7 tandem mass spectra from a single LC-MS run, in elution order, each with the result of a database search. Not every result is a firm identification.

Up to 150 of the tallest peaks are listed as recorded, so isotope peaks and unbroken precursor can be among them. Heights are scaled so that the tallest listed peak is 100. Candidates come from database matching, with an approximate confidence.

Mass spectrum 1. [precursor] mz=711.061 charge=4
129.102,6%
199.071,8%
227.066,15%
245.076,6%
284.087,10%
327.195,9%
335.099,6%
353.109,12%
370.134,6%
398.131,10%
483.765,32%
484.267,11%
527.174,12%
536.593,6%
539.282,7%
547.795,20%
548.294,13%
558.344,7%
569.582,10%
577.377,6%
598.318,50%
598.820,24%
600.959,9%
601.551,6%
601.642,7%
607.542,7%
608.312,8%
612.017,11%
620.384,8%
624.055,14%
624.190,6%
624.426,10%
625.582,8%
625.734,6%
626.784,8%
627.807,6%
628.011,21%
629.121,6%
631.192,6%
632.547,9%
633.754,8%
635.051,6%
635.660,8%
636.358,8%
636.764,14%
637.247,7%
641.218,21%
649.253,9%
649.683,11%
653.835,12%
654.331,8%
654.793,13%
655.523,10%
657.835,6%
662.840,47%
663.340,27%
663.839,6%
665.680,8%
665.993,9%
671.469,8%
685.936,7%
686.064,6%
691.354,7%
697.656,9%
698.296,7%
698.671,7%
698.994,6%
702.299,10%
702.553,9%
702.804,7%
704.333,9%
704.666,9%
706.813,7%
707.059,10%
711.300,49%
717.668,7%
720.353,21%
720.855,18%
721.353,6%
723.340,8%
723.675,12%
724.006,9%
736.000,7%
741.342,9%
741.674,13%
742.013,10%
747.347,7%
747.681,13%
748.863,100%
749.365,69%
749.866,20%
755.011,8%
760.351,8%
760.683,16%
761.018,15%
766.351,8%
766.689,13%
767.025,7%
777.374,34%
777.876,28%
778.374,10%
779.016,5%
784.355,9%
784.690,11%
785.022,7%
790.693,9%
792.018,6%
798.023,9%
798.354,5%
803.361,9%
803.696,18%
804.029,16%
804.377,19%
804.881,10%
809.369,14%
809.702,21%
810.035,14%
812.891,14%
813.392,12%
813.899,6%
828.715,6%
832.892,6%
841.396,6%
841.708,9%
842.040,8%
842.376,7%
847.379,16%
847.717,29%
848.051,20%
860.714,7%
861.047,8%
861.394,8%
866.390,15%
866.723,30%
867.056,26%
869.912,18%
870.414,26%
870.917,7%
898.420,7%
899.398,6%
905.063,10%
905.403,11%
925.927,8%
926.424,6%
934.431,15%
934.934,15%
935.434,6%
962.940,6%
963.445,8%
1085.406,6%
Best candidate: EDGNEED(cam)KENQGDETQGQQPPQRR (0.25); alternatively EDGNEE(cam)DKENQGDETQGQQPPQRR (0.25); alternatively EDGNEEDK(cam)ENQGDETQGQQPPQRR (0.10); alternatively EDGNEEDKE(cam)NQGDETQGQQPPQRR (0.10)
Assigned peaks under the best match: 227.07 b2-H2O, 245.08 b2, 284.09 b3-H2O, 327.20 y5++, 398.13 b4-H2O, 483.77 y8++, 484.27 y8++ isotope, 527.17 b5-H2O, 539.28 y9-NH3++, 547.80 y9++, 548.29 y9++ isotope, 598.32 y10++, 598.82 y10++ isotope, 636.36 y5-NH3, 653.84 y11-H2O++, 654.33 y11-H2O++ isotope, 662.84 y11++, 663.34 y11++ isotope, 663.84 y11++ 2nd isotope, 665.99 y17+++, 720.35 y12++, 720.86 y12++ isotope, 721.35 y12++ 2nd isotope, 723.34 y18+++, 723.68 y18+++ isotope, 724.01 y18+++ 2nd isotope, 748.86 y13++, 749.37 y13++ isotope, 749.87 y13++ 2nd isotope, 766.35 y19+++, 766.69 y19+++ isotope, 767.03 y19+++ 2nd isotope, 804.38 y14-NH3++, 804.88 y14-NH3++ isotope, 809.37 y20+++, 809.70 y20+++ isotope, 810.04 y20+++ 2nd isotope, 812.89 y14++, 813.39 y14++ isotope, 813.90 y14++ 2nd isotope, 847.38 y21+++, 847.72 y21+++ isotope, 848.05 y21+++ 2nd isotope, 861.39 y15-NH3++, 866.39 y22+++, 866.72 y22+++ isotope, 867.06 y22+++ 2nd isotope, 869.91 y15++, 870.41 y15++ isotope, 870.92 y15++ 2nd isotope, 925.93 y16-NH3++, 926.42 y16-NH3++ isotope, 934.43 y16++, 934.93 y16++ isotope, 935.43 y16++ 2nd isotope, 1085.41 b9-H2O

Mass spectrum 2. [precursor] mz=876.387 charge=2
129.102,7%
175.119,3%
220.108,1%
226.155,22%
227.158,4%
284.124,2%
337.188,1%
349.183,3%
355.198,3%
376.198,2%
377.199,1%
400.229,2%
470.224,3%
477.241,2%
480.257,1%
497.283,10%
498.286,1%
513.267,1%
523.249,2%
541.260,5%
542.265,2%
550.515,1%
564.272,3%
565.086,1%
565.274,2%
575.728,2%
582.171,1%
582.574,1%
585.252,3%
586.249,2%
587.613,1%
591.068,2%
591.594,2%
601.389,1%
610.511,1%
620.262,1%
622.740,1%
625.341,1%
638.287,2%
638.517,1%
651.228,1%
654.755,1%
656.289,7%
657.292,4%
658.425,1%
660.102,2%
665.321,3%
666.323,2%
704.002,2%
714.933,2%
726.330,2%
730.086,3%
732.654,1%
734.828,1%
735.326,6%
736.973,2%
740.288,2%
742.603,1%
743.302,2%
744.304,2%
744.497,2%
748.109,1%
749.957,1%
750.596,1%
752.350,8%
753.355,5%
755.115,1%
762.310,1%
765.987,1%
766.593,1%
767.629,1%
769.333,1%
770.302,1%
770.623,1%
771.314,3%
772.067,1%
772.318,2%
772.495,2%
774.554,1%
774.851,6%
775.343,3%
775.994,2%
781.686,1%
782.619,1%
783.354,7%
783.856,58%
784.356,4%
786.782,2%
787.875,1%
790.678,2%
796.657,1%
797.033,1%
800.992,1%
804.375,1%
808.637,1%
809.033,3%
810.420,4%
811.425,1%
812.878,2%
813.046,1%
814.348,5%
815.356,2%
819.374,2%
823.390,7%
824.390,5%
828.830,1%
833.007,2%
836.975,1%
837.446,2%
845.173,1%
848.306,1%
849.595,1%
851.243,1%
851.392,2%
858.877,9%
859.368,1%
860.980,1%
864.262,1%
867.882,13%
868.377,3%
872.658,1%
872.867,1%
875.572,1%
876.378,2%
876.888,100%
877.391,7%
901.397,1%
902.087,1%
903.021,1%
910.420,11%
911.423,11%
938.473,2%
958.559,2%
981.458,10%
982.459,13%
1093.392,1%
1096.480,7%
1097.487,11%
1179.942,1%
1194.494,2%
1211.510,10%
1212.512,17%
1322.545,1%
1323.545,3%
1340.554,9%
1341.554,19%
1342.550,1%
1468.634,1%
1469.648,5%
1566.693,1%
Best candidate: (fo)-SAPKEDDASASTSQSSR (0.80); alternatively S(fo)APKEDDASASTSQSSR (0.05)
Assigned peaks under the best match: 175.12 y1, 284.12 b3, 337.19 internal-PKE-H2O, 349.18 y3, 355.20 internal-PKE, 470.22 internal-PKED, 477.24 y4, 513.27 a5, 523.25 b5-H2O, 541.26 b5, 542.27 b5 isotope, 564.27 y5, 565.27 y5 isotope, 585.25 internal-PKEDD, 656.29 b6, 657.29 b6 isotope, 665.32 y6, 666.32 y6 isotope, 734.83 y14++, 735.33 y7-NH3, 752.35 y7, 753.36 y7 isotope, 771.31 b7, 772.32 b7 isotope, 783.35 y15++, 823.39 y8, 824.39 y8 isotope, 910.42 y9, 911.42 y9 isotope, 981.46 y10, 1096.48 y11, 1194.49 y12-NH3, 1211.51 y12, 1322.55 y13-H2O, 1340.55 y13

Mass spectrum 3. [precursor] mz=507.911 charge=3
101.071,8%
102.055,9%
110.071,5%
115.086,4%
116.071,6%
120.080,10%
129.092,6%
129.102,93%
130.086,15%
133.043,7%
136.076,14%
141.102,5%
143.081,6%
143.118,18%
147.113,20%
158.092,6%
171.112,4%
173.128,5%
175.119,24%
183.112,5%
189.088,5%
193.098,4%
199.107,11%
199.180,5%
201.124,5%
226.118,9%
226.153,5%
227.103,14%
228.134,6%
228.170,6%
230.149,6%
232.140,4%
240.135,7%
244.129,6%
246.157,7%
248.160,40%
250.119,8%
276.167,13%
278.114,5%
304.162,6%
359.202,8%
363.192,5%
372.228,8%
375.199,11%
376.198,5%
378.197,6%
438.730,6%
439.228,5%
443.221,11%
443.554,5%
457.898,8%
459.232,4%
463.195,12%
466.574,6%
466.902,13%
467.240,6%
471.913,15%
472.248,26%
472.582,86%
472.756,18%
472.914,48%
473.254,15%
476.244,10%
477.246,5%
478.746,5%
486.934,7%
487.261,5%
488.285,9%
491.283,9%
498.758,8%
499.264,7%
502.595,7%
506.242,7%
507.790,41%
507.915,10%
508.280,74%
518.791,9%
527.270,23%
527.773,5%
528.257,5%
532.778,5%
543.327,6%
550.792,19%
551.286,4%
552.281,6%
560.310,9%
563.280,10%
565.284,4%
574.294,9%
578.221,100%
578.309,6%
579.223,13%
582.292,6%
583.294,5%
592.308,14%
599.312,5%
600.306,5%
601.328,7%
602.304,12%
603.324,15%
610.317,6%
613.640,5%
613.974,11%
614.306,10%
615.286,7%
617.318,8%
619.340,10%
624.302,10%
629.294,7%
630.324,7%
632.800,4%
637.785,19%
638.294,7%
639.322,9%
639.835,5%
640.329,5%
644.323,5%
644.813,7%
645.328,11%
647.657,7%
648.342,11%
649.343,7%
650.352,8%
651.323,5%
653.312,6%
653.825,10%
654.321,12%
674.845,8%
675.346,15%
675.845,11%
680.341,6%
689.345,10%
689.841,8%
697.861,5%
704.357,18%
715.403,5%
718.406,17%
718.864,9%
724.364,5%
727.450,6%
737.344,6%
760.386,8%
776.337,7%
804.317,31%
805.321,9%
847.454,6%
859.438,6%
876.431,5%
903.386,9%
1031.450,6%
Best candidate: (fo)-RYDDPEVQKDTK (0.80)
Assigned peaks: 101.07 imm(Q), 102.06 imm(E), 116.07 y2-NH3++, 129.10 y1-H2O, 130.09 y1-NH3, 136.08 imm(Y), 147.11 y1, 230.15 y2-H2O, 248.16 y2, 463.20 b3, 472.76 y8++, 473.25 y8++ isotope, 491.28 y4, 507.92 precursor+++, 578.22 b4, 579.22 b4 isotope, 601.33 y5-H2O, 619.34 y5, 637.79 b10++, 718.41 y6, 804.32 b6, 805.32 b6 isotope, 847.45 y7, 903.39 b7, 1031.45 b8

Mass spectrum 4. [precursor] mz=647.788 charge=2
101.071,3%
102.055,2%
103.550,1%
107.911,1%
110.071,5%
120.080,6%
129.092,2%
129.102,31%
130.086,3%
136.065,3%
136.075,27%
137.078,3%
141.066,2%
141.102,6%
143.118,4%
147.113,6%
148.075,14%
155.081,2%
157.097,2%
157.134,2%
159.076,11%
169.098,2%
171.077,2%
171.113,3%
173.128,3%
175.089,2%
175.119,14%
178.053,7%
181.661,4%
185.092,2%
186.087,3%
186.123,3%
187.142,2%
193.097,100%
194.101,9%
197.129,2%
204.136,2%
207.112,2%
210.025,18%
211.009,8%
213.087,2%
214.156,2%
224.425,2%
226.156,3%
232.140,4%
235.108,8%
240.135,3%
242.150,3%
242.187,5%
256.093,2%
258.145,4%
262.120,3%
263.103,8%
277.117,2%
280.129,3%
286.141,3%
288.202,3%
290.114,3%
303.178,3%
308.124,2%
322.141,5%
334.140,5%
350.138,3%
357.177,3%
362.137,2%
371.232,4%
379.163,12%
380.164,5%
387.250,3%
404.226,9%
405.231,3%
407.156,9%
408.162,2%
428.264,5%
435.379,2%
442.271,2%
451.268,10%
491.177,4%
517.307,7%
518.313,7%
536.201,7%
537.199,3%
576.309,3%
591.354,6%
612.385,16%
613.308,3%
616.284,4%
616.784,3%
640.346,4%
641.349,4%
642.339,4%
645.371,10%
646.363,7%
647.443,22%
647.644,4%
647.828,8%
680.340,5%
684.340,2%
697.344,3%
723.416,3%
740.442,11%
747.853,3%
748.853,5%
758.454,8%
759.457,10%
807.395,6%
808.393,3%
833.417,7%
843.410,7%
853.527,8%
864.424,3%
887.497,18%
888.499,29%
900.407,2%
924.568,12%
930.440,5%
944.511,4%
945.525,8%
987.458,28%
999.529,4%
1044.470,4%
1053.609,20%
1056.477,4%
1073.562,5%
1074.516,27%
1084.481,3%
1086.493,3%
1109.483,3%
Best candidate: (cam)-YSGSYNDYLR (0.40)
Assigned peaks: 136.08 imm(Y), 137.08 imm(Y) isotope, 175.12 y1, 193.10 a1, 194.10 a1 isotope, 280.13 a2, 288.20 y2, 290.11 b2-H2O, 308.12 b2, 451.27 y3, 680.34 y5, 843.41 y6, 930.44 y7, 987.46 y8, 1056.48 y9-H2O

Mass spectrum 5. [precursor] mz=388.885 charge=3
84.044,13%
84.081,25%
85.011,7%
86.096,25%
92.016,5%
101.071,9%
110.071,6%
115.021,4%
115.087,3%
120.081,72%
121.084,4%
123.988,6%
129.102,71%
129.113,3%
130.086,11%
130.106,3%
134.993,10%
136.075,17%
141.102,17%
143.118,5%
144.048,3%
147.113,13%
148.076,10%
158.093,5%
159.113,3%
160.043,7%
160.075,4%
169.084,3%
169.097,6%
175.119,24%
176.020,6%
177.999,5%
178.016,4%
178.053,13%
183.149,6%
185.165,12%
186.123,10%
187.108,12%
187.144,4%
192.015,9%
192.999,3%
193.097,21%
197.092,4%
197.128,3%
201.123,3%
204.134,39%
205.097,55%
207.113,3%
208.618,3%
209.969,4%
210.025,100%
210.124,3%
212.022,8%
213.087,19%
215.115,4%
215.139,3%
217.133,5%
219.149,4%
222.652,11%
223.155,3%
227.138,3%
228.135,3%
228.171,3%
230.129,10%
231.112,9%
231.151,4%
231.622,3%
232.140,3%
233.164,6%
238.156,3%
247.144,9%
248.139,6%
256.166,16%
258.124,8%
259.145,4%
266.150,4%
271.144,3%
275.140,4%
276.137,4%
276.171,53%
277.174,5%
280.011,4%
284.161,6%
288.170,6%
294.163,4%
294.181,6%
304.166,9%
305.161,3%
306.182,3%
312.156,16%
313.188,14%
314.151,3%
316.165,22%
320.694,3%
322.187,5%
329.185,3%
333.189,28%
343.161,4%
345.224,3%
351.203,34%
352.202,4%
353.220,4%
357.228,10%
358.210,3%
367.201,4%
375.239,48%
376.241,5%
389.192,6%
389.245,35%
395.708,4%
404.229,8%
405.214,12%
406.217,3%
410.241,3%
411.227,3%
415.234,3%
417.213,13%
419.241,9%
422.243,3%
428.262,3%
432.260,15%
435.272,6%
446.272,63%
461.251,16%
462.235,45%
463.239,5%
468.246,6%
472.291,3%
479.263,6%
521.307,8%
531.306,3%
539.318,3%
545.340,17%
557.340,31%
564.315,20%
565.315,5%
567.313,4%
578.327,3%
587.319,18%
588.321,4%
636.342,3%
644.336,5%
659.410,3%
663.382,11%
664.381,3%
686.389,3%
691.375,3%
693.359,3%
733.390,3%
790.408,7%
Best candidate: FKVPDVQFK(cam) (0.50); alternatively FKVPD(cam)VQFK (0.10)
Assigned peaks under the best match: 84.04 imm(Q-NH3), 84.08 imm(K-NH3), 101.07 imm(Q), 120.08 imm(F), 121.08 imm(F) isotope, 186.12 y1-H2O, 187.11 y1-NH3, 204.13 y1, 228.14 b4-NH3++, 231.62 y3-NH3++, 259.15 b2-NH3, 276.17 b2, 277.17 b2 isotope, 294.16 b5++, 312.16 internal-VPD, 343.16 internal-DVQ, 351.20 y2, 357.23 b3-H2O, 358.21 b3-NH3, 375.24 b3, 376.24 b3 isotope, 395.71 y6++, 411.23 internal-VPDV, 461.25 y3-H2O, 462.24 y3-NH3, 463.24 y3-NH3 isotope, 472.29 b4, 479.26 y3, 578.33 y4, 587.32 b5, 588.32 b5 isotope, 686.39 b6, 693.36 y5, 790.41 y6

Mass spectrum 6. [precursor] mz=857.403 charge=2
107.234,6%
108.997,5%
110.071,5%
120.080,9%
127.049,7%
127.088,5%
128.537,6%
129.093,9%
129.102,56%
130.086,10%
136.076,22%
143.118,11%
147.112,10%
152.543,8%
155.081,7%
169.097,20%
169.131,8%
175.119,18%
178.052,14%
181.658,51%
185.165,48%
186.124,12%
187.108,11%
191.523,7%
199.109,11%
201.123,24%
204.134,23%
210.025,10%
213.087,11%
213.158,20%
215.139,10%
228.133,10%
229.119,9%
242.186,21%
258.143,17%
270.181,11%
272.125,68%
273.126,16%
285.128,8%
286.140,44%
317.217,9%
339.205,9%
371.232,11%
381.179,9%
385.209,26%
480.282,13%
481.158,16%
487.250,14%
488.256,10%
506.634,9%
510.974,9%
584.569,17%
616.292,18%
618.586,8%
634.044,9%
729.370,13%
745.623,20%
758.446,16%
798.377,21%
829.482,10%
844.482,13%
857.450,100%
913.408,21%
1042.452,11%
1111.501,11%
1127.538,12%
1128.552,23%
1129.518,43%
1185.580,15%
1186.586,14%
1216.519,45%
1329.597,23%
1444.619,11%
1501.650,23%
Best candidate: not identified

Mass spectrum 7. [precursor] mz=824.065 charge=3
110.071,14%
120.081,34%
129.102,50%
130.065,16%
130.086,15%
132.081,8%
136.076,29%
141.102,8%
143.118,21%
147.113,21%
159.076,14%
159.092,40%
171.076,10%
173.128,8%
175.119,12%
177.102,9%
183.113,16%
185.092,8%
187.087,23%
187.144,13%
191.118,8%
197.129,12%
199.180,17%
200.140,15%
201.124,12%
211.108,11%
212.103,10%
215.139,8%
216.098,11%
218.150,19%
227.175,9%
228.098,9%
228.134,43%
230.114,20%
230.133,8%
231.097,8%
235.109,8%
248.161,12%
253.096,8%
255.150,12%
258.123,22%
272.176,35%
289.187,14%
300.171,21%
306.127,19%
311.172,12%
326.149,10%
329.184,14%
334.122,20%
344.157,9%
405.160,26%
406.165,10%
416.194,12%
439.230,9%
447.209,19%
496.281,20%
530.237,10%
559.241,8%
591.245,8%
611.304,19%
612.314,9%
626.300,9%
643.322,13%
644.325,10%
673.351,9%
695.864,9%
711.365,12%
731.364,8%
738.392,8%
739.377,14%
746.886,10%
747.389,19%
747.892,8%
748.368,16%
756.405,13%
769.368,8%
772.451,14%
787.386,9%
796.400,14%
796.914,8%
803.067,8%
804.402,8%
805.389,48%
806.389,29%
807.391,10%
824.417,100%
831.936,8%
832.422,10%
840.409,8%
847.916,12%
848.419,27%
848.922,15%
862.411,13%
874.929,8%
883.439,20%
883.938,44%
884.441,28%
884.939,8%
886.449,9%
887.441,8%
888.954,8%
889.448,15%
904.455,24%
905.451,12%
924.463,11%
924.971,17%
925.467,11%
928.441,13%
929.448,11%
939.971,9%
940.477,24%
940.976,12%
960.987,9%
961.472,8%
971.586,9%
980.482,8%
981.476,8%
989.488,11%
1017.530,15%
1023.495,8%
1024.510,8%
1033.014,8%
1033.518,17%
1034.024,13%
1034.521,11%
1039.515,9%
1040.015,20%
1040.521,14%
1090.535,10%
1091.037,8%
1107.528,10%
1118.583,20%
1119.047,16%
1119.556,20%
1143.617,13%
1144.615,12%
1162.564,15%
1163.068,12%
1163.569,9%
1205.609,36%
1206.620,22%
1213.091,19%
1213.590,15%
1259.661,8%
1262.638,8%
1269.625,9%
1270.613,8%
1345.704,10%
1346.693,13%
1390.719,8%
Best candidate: AWM(ox)WLASDFSDGDAKLEQLAAK picked at isotope +1 (0.95)
Assigned peaks: 120.08 imm(F), 129.10 y1-H2O, 130.09 y1-NH3, 147.11 y1, 159.09 imm(W), 200.14 y2-H2O, 201.12 y2-NH3, 218.15 y2, 230.13 a2, 258.12 b2, 289.19 y3, 405.16 b3, 406.17 b3 isotope, 447.21 internal-M(ox)WL, 591.25 b4, 673.35 y13++, 711.37 b6-CH4SO, 746.89 y14++, 747.39 y14++ isotope, 747.89 y14++ 2nd isotope, 772.45 y7, 804.40 y15++, 847.92 y16++, 848.42 y16++ isotope, 848.92 y16++ 2nd isotope, 874.93 y17-NH3++, 883.44 y17++, 883.94 y17++ isotope, 884.44 y17++ 2nd isotope, 884.94 y17++ 3rd isotope, 939.97 y18++, 940.48 y18++ isotope, 940.98 y18++ 2nd isotope, 971.59 y9, 1033.01 y19++, 1033.52 y19++ isotope, 1034.02 y19++ 2nd isotope, 1034.52 y19++ 3rd isotope, 1345.70 y13

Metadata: Organism of origin: Mus musculus. Sample conditions: material: keratinocytes; genotype: Cre-inducible TurboID-MAP3K1 transgenic. Enzyme used for proteolysis: trypsin. Acquisition details: instrument Orbitrap Eclipse, fragmentation HCD.